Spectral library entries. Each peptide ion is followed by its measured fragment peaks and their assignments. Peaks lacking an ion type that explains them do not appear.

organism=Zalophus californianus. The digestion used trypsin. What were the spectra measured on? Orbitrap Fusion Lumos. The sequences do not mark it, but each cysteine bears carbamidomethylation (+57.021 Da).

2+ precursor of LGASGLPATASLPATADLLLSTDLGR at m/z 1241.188
169.097|4 (int. PA),
175.119|3 (y1),
232.140|5 (y2),
252.134|6 (int. PAT-H2O),
270.145|6 (int. PAT),
341.181|11 (int. PATA),
345.224|17 (y3),
358.209|11 (a5),
368.193|5 (b5-H2O),
386.204|15 (b5),
428.215|5 (int. PATAS),
471.292|11 (a6),
481.277|7 (b6-H2O),
499.287|7 (b6),
541.298|3 (int. PATASL),
561.299|3 (y5),
648.330|10 (y6),
761.413|5 (y7),
874.500|5 (y8),
987.581|21 (y9),
1102.609|5 (y10),
1173.644|5 (y11),
1274.678|6 (y12),
1345.716|5 (y13),
1425.755|3 (y14-NH3),
1442.781|100 (y14),
1555.866|12 (y15),
1642.895|18 (y16),
1713.928|13 (y17),
1814.970|7 (y18),
1983.064|34 (y20)
Estimated confidence: secure

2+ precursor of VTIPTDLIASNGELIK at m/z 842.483
147.113|20 (y1),
171.113|22 (int. PT-CO),
173.129|15 (a2),
183.113|30 (b2-H2O),
199.108|20 (int. PT),
201.124|31 (b2),
260.198|15 (y2),
296.126|15 (int. PTD-H2O),
296.198|22 (b3-H2O),
314.136|64 (int. PTD),
330.167|9 (int. TDL),
373.283|9 (y3),
427.221|60 (int. IPTD),
512.310|11 (b5),
540.305|24 (int. PTDLI),
559.348|12 (y5),
611.341|10 (int. PTDLIA),
673.390|15 (y6),
685.883|16 (y13++),
760.423|45 (y7),
831.461|100 (y8),
944.546|55 (y9),
1057.624|24 (y10),
1172.655|32 (y11),
1273.704|25 (y12),
1352.742|8 (y13-H2O),
1370.759|80 (y13)
Estimated confidence: secure

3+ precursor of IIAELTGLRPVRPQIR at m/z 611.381
175.118|13 (y1),
187.144|5 (int. LT-CO),
199.180|46 (a2),
215.139|4 (int. LT),
227.175|16 (b2),
298.213|5 (b3),
433.271|4 (y7++),
513.314|5 (y4),
535.990|10 (y14+++),
573.685|21 (y15+++),
596.374|5 (y10++),
605.374|4 (p-H2O+++),
638.386|9 (y11-NH3++),
646.899|9 (y11++),
694.928|11 (y12-NH3++),
703.441|15 (y12++),
759.446|11 (y13-NH3++),
767.962|14 (y13++),
794.472|9 (y14-H2O++),
794.966|57 (y14-NH3++),
803.480|100 (y14++),
851.511|17 (y15-NH3++),
860.023|31 (y15++)
Estimated confidence: secure

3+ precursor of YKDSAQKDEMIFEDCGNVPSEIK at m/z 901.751
185.091|3 (int. PS),
244.130|3 (int. KD),
245.077|4 (int. DE),
249.124|6 (int. FE-CO),
260.197|12 (y2),
275.141|3 (b2-NH3),
277.119|5 (int. FE),
292.166|9 (b2),
296.124|9 (int. PSE-H2O),
314.135|17 (int. PSE),
332.102|7 (int. CGN),
376.119|3 (int. DEM),
389.239|3 (y3),
392.147|5 (int. FED),
398.203|3 (int. NVPS),
407.194|4 (b3),
427.220|11 (int. PSEI),
431.174|4 (int. CGNV),
447.129|3 (int. DCGN),
476.271|5 (y4),
489.207|3 (int. DEMI),
533.249|4 (b9++),
555.315|7 (y5-H2O),
573.326|100 (y5),
598.768|7 (b10++),
655.311|5 (b11++),
672.397|10 (y6),
693.325|8 (b6),
786.439|5 (y7),
821.411|4 (b7),
843.460|20 (y8),
1003.491|19 (y9),
1016.424|3 (b17++),
1065.489|9 (b9),
1101.500|3 (y10-NH3),
1118.519|22 (y10),
1178.534|4 (b10-H2O),
1179.519|3 (b10-NH3),
1196.534|18 (b10),
1229.556|5 (y11-H2O),
1247.563|20 (y11),
1309.618|20 (b11),
1394.634|20 (y12),
1456.686|4 (b12),
1507.706|4 (y13)
Estimated confidence: secure

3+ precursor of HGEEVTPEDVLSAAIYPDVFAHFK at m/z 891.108
213.088|12 (int. PD),
285.136|11 (int. HF),
294.183|11 (y2),
312.157|14 (int. PDV),
342.131|69 (int. PED),
431.241|32 (y3),
441.201|11 (int. PEDV),
480.753|11 (y8++),
481.254|11 (y8++ 13C),
497.712|23 (b9++),
502.278|20 (y4),
547.247|26 (b10++),
547.748|29 (b10++ 13C),
552.244|30 (b5),
635.282|29 (b6-H2O),
638.300|16 (b12-H2O++),
638.801|21 (b12-H2O++ 13C),
649.348|16 (y5),
653.292|100 (b6),
667.322|20 (int. PDVFAH),
748.417|20 (y6),
863.441|11 (y7),
879.390|12 (b8),
960.497|79 (y8),
994.417|100 (b9),
1093.484|69 (b10),
1094.488|70 (b10 13C),
1123.561|46 (y9),
1124.564|64 (y9 13C),
1236.646|21 (y10),
1275.596|12 (b12-H2O),
1276.596|13 (b12-H2O 13C),
1307.685|17 (y11),
1308.685|26 (y11 13C),
1435.677|17 (b14),
1436.680|25 (b14 13C),
1465.758|13 (y13),
1466.756|22 (y13 13C)
Estimated confidence: secure